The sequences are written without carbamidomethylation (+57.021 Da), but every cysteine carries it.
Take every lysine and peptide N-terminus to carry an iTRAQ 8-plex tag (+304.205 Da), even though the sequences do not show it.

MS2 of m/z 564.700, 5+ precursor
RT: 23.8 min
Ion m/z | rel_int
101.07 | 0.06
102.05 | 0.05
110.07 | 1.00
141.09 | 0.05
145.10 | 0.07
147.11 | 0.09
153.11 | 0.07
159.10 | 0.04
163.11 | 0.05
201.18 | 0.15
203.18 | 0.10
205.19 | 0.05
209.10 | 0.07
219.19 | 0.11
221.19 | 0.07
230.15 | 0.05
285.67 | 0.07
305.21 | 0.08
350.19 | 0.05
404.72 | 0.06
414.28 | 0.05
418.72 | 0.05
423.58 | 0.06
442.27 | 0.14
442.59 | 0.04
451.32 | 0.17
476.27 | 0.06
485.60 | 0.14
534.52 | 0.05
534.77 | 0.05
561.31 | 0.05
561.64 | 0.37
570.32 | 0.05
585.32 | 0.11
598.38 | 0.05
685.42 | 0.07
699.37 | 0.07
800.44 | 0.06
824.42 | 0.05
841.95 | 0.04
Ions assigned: 101.07 Imm-Q | 102.05 Imm-E | 110.07 Imm-H | 209.10 int(AH) | 285.67 b2²⁺ | 305.21 whole tag | 350.19 b3²⁺ | 414.28 a1 | 418.72 b4²⁺ | 423.58 b5³⁺ | 442.27 b1 | 442.59 b6³⁺ | 451.32 y1 | 485.60 b7³⁺ | 561.64 b9³⁺ | 570.32 b2 | 585.32 b10³⁺ | 598.38 y2 | 685.42 y3 | 699.37 b3 | 800.44 y4 | 841.95 b9²⁺
Proposed sequence: HQEHKGEIDAHEDSFK [99%]
Modifications: only the fixed ones; Elemental formula: C102[13C]21H191N34[15N]3O38; Share of listed intensity explained: 70%; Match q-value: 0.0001; Observed mass: 2818.464 Da; Residues the ladder does not order: I8-D9, H11-E12

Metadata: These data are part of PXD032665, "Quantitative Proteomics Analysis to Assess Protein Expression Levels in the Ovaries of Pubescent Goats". The sample comes from Capra hircus. Recorded for this sample: strain: Anhui white goat; material: ovary; itraq mix: prepubertal and pubertal ovaries. Protein cleavage by trypsin. Instrument | Q Exactive HF.